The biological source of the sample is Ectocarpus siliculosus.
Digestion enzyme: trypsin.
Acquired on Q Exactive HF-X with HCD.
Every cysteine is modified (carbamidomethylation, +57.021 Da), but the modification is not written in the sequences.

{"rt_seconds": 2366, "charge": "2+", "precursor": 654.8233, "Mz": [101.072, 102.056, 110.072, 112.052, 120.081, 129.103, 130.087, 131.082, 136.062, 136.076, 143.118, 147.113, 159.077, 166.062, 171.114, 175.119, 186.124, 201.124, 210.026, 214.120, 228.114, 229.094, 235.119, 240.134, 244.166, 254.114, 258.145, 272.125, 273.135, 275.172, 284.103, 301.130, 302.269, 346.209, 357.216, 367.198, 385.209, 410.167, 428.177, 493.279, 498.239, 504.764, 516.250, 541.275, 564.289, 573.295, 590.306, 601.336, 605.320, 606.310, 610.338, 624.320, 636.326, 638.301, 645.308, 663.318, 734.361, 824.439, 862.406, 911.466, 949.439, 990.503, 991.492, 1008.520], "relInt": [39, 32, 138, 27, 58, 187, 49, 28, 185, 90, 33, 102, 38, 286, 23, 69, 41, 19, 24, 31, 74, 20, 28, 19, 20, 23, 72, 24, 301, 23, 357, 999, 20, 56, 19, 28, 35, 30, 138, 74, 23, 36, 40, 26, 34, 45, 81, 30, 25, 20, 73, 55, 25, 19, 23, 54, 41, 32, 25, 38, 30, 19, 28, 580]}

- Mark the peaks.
  y1 at 147.113; y2 at 275.172; y3 at 346.209; y4 at 493.279; y5 at 624.320; y7 at 824.439; y8 at 911.466; y9 at 1008.520; y9^2 at 504.764; y10^2 at 573.295; b2 at 301.130; y1-H2O at 129.103; y1-NH3 at 130.087; y2-NH3 at 258.145; y9-H2O at 990.503; y9-NH3 at 991.492; y10-H2O^2 at 564.289; a2 at 273.135; int. SI at 201.124; int. HP at 235.119; int. PSS-H2O at 254.114; int. PSS at 272.125; int. PSSI at 385.209; int. PSSIM at 516.250; int. PSSIMF at 663.318; immonium Q at 101.072; immonium H at 110.072; immonium F at 120.081; immonium Y at 136.076

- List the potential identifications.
  YHPSSIMFAQK (confident)